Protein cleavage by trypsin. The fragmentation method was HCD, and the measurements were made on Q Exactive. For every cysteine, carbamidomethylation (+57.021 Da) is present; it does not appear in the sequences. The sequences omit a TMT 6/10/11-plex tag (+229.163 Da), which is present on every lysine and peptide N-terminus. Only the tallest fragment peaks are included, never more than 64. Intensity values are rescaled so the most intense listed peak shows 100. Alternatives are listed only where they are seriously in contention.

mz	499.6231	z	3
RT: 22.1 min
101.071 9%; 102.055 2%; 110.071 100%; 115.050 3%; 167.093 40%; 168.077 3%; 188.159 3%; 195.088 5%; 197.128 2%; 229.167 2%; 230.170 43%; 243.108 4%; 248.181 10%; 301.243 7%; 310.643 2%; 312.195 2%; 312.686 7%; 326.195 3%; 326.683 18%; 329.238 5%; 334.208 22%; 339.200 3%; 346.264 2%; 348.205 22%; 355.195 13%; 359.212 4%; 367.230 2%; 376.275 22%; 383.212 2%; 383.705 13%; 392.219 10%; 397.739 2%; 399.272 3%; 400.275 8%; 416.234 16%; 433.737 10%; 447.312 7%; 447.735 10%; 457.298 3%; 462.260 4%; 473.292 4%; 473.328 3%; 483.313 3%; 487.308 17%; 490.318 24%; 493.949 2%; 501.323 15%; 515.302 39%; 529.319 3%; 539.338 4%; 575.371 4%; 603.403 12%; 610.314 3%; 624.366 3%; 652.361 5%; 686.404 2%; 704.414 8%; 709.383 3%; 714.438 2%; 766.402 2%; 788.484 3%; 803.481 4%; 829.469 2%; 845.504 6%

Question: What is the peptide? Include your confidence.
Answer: EGVHGGQLNK [99%]

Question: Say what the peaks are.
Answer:
376.275: y1
490.318: y2
603.403: y3
788.484: y5
845.504: y6
359.212: b1
416.234: b2
515.302: b3
652.361: b4
326.683: b4^2+
709.383: b5
355.195: b5^2+
766.402: b6
383.705: b6^2+
447.735: b7^2+
473.292: y2-NH3
714.438: y4-NH3
487.308: a3
624.366: a4
493.949: precursor-NH3^3+
115.050: GG internal
167.093: HG-CO internal
195.088: HG internal
243.108: GGQ internal
101.071: immonium Q
102.055: immonium E
110.071: immonium H
230.170: tag ion